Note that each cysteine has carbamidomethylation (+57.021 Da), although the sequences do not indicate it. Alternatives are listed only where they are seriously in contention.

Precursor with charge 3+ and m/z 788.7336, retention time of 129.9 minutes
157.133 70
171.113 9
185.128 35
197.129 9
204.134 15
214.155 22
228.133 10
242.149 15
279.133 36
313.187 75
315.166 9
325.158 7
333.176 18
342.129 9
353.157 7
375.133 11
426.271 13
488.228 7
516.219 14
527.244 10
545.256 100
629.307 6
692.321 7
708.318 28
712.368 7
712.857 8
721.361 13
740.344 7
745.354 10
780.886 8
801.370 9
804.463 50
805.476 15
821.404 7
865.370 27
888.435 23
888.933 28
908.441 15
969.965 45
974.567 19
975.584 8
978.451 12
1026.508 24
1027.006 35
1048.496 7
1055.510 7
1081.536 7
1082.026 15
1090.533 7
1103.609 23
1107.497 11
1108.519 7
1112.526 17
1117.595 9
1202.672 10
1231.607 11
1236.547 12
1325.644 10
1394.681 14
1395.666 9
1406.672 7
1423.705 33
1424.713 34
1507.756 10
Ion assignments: y2 = 204.134; y3 = 333.176; y5 = 545.256; y6 = 708.318; y7 = 821.404; y8 = 908.441; y9 = 1055.510; y10 = 1112.526; y13 = 1423.705; y14++ = 780.886; y17++ = 888.435; y18++ = 969.965; y19++ = 1026.508; y20++ = 1090.533; b2 = 185.128; b3 = 313.187; b4 = 426.271; y3-H2O = 315.166; y5-H2O = 527.244; y13-NH3 = 1406.672; y20-H2O++ = 1081.536; y20-NH3++ = 1082.026; a2 = 157.133; int LG = 171.113; int IQ-CO = 214.155; int IQ = 242.149; int PDE = 342.129; int GGTH = 353.157; y17++ isotope = 888.933; y19++ isotope = 1027.006; y13 isotope = 1424.713
Plausible peptides:
1) AIQIYGGTHPTLGFSLYPDEGK | near certain
Calculated mass: 2363.1798 Da; Precursor mass error: -0.3 ppm; Share of listed intensity explained: 64%; Backbone bonds with an ion: 14 of 21; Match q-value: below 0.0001; From protein: ADP-heptose:LPS heptosyltransferase (rfaC1, O67498); Neutral mass: 2363.179 Da
Probable second peptide in the scan: GGMEVEGIPVFNTVK, 2+, precursor 788.90. Ions: b4 = 375.133; y7 = 804.463; y9 = 974.567; y10 = 1103.609; y11 = 1202.672

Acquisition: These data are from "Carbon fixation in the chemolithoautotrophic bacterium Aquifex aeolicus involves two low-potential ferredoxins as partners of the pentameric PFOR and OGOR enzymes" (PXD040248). The material is from Aquifex aeolicus. Conditions of this sample: strain: VF5; material: cells; medium: SME mineral medium with thiosulfate under H2/CO2; time: late exponential phase; extract: total protein extract (5% SDS), S-Trap digestion. Peptides were produced with trypsin as the protease. Instrument: Q Exactive, HCD.